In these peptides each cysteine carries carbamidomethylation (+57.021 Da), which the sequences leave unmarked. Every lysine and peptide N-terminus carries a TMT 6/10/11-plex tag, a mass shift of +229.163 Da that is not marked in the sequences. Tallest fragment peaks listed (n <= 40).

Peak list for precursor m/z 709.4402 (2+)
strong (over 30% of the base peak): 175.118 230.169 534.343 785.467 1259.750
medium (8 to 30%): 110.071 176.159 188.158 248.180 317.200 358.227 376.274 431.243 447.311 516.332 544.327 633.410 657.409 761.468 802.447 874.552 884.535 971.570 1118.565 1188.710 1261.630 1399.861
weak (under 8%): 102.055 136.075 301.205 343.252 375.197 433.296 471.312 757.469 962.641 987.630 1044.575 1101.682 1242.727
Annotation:
- 376.274: y1 +K
- 447.311: y2 +A
- 534.343: y3 +S
- 633.410: y4 +V
- 761.468: y5 +Q
- 874.552: y6 +L
- 987.630: y7 +L
- 1101.682: y8 +N
- 317.200: b1 +S
- 431.243: b2 +N
- 544.327: b3 +L
- 657.409: b4 +L
- 785.467: b5 +Q
- 884.535: b6 +V
- 971.570: b7 +S
- 516.332: a3
- 757.469: a5
- 230.169: tag ion
Assignment: SNLLQVSAK, probability 0.99
Elemental formula: C57[13C]8H114N14[15N]2O18
Precursor error: -3.4 ppm
Cleavages seen: 8 of 8
Taxon: Nematostella vectensis
Neutral mass: 1416.866 Da

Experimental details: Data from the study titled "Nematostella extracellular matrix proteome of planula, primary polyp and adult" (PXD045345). Organism of origin: Nematostella vectensis. Recorded for this sample: material: decellularized mesoglea (extracellular matrix). The peptides result from digestion with trypsin. The mass spectrometer was Q Exactive.